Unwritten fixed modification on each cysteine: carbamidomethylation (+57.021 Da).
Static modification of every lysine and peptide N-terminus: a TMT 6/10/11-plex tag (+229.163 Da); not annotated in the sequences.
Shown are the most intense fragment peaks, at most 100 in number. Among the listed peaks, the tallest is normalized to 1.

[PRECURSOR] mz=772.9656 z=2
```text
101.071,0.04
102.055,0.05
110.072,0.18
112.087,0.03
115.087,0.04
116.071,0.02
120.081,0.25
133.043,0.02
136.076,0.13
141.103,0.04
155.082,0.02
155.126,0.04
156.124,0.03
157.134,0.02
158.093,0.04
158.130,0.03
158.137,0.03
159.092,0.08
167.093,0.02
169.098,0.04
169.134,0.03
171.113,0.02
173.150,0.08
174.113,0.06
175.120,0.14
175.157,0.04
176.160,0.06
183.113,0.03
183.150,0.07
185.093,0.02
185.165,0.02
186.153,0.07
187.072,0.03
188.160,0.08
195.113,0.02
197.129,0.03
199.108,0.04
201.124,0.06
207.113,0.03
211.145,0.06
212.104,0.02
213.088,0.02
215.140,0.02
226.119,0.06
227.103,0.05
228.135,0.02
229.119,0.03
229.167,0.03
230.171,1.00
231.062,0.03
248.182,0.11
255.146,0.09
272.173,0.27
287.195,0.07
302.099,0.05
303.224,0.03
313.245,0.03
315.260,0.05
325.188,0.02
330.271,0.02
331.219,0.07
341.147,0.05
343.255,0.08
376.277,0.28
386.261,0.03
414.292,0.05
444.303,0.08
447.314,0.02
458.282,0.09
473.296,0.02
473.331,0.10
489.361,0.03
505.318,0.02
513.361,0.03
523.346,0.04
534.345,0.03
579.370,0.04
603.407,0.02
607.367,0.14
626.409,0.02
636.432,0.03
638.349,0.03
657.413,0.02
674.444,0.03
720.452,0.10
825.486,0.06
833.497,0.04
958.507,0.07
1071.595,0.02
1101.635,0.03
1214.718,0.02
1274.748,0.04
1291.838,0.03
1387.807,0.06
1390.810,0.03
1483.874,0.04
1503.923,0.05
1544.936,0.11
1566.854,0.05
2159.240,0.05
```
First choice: TLYIPILTEPR - very high
Mods: only the fixed ones
Chemical formula: C70[13C]4H122N15[15N]O19
Theoretical neutral mass: 1543.9177 Da
Explained intensity: 38%
Bond coverage: 6 of 10
From protein: LysM and putative peptidoglycan-binding domain-containing protein 1 (LYSMD1, Q96S90)
Position in protein: 81-91
Measured neutral mass: 1543.917 Da
Order taken from the database: P5-E9
Marked peaks:
- 102.055: immonium E
- 112.087: immonium R-NH3
- 136.076: immonium Y
- 158.093: y1-NH3
- 175.120: y1
- 230.171: tag ion
- 255.146: y2-NH3
- 272.173: y2
- 303.224: a1
- 331.219: b1
- 444.303: b2
- 579.370: a3
- 607.367: b3
- 720.452: b4
- 825.486: y7
- 1101.635: y9
- 1214.718: y10
- 1544.936: precursor

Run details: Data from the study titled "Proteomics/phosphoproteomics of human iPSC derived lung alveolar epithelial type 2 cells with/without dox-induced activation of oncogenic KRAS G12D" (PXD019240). Source species: Homo sapiens. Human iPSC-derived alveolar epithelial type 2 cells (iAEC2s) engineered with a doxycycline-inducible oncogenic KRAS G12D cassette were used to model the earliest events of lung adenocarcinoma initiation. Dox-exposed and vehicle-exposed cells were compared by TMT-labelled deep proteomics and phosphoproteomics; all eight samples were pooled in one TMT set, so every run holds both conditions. Sample conditions: strain: iPSC line with NKX2-1 GFP and SFTPC tdTomato reporters; material: iPSC-derived alveolar epithelial type 2 cells; genotype: doxycycline-inducible KRAS G12D in AAVS1; extract: whole proteome; tmt mix: doxycycline vs vehicle. The peptides come from proteins digested with trypsin. Data acquired on Q Exactive HF-X. These are deconvoluted peaks, so an ion of higher charge, the precursor included, can appear at its 1+ m/z.